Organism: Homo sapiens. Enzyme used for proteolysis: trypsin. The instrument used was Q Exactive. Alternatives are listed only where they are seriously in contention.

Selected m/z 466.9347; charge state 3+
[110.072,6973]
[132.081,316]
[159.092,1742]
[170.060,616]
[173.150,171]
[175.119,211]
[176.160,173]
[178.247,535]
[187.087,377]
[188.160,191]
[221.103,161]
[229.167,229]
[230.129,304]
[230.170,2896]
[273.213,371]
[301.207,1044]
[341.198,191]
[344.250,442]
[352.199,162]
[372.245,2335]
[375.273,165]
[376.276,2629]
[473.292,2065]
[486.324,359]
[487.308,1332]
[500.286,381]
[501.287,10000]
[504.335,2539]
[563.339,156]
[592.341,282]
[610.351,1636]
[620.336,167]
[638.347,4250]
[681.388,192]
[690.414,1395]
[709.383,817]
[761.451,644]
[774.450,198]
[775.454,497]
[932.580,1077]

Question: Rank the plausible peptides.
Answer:
1) [+229.1629]-AAEHAWQK[+229.1629]: secure, 99%

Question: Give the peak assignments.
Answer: 110.072 -> Imm-H, 159.092 -> Imm-W, 230.170 -> tag ion, 273.213 -> a1, 301.207 -> b1, 344.250 -> a2, 372.245 -> b2, 376.276 -> y1, 473.292 -> a3, 486.324 -> y2-H2O, 487.308 -> y2-NH3, 501.287 -> b3, 504.335 -> y2, 610.351 -> a4, 620.336 -> b4-H2O, 638.347 -> b4, 681.388 -> a5, 690.414 -> y3, 709.383 -> b5, 761.451 -> y4

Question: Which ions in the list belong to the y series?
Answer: y1, y2, y3 and y4.

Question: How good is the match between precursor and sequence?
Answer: Calculated m/z 466.9347 implies an error of +0.1 ppm.

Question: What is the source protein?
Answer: Ubiquitin carboxyl-terminal hydrolase 8 (USP8, P40818), residues 906 to 913.